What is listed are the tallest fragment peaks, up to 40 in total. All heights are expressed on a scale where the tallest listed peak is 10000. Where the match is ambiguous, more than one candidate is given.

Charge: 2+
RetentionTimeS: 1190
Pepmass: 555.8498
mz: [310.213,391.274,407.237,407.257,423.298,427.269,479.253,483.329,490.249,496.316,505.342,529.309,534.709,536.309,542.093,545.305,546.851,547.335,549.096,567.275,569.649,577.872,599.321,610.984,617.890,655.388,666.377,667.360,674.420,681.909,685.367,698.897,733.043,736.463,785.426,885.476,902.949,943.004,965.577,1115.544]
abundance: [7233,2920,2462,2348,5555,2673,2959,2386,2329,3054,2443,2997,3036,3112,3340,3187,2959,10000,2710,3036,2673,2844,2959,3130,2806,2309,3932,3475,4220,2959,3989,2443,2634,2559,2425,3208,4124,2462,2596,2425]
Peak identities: 427.269: b4, 736.463: b7, 546.851: precursor-H2O²⁺, 547.335: precursor-NH3²⁺
Peptide call: QVKAPLVLKD 0.60

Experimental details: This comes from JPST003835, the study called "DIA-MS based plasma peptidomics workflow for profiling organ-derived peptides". Sample: Mus musculus. Conditions of this sample: material: liver; extract: endogenous peptide extract. Prep note: protease digestion skipped. Instrument = timsTOF HT.